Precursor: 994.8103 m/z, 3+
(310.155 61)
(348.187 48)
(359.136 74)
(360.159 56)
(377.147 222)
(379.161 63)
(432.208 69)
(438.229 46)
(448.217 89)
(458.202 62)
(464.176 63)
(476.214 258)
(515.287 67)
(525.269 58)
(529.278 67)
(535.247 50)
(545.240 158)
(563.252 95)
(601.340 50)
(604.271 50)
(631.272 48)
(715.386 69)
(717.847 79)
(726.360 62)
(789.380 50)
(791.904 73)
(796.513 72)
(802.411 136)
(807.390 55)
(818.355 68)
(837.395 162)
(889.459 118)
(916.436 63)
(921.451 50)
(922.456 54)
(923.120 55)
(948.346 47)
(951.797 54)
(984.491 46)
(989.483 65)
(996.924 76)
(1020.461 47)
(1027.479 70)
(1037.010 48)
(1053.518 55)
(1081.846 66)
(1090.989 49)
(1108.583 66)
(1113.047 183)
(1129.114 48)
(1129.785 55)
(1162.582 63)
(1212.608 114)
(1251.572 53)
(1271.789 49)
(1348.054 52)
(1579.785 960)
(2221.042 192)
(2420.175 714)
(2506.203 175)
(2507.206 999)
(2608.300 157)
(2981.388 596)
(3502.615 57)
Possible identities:
#1 MSSAVSPTPDITSEPPGYIYSSNFHAVK, 0.90
Mods: none | Calculated monoisotopic mass: 2981.4117 Da | Precursor error: -0.9 ppm | Matched intensity: 48% | Bonds covered: 8 of 27 | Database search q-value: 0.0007 | Residues whose order the peaks leave open: M1-A4, P7-E14, P15-Y20, F24-K28
Matched peaks: 359.136: b4-H2O, 377.147: b4, 458.202: b5-H2O, 476.214: b5, 545.240: b6-H2O, 563.252: b6, 601.340: y5, 715.386: y6, 802.411: y7, 889.459: y8, 1579.785: y14, 2420.175: y22, 2507.206: y23

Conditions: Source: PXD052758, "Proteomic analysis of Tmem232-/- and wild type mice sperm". Sampled organism(s): Mus musculus. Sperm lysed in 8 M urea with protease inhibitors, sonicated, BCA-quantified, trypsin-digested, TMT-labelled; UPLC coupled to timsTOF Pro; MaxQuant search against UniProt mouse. Experimental condition: material: sperm from caudal epididymis; time: 8 weeks old; multiplexed genotypes: Tmem232 knockout and wild type. Proteolytic enzyme: trypsin. Tandem mass spectra were obtained on timsTOF Pro. The software merged each recognised isotope cluster into one peak at charge 1.